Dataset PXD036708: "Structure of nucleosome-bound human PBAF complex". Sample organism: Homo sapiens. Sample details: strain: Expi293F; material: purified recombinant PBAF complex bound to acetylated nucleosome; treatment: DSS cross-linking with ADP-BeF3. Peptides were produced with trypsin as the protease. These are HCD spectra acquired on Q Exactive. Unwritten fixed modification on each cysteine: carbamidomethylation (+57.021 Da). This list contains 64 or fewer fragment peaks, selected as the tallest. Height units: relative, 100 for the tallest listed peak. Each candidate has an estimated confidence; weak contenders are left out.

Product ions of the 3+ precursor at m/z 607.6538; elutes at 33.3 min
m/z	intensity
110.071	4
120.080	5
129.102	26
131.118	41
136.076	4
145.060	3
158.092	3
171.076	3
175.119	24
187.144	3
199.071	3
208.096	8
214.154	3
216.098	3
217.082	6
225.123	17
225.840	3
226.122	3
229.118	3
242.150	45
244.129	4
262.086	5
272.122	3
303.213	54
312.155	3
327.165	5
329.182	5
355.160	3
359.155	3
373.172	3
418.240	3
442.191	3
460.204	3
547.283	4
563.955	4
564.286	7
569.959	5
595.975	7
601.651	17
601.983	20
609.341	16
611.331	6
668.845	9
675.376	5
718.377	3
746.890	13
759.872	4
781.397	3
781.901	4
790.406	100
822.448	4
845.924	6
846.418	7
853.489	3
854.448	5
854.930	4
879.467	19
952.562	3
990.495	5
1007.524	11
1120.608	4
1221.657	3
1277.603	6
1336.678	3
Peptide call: LQSGVN[Deamidated]TLQGFKEDKR 0.99
Elemental formula: C78H129N23O27; Matched intensity: 73%; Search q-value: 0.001; From protein: Bromodomain-containing protein 7 (BRD7, Q9NPI1); Neutral mass: 1819.940 Da; Order not shown by the fragments: none
Matched peaks: 120.080 (immonium F), 145.060 (int. SG), 158.092 (y(1)-NH3), 175.119 (y(1)), 199.071 (int. N[Deamidated]T-H2O), 214.154 (a(2)), 216.098 (int. QS), 217.082 (int. N[Deamidated]T), 225.123 (b(2)-NH3), 242.150 (b(2)), 244.129 (int. DK), 272.122 (int. GVN[Deamidated]), 303.213 (y(2)), 312.155 (b(3)-NH3), 329.182 (b(3)), 355.160 (int. KED-H2O), 359.155 (int. SGVN[Deamidated]), 373.172 (int. KED), 418.240 (y(3)), 547.283 (y(4)), 569.959 (y(15) 3+), 601.651 (precursor-H2O 3+), 601.983 (precursor-NH3 3+), 611.331 (y(10) 2+), 668.845 (y(11) 2+), 675.376 (y(5)), 718.377 (y(12) 2+), 746.890 (y(13) 2+), 759.872 (b(14) 2+), 781.397 (y(14)-H2O 2+), 781.901 (y(14)-H2O 2+ isotope), 790.406 (y(14) 2+), 822.448 (y(6)), 845.924 (y(15)-NH3 2+), 846.418 (y(15)-NH3 2+ isotope), 879.467 (y(7)), 990.495 (y(8)-NH3), 1007.524 (y(8)), 1120.608 (y(9)), 1221.657 (y(10)), 1336.678 (y(11))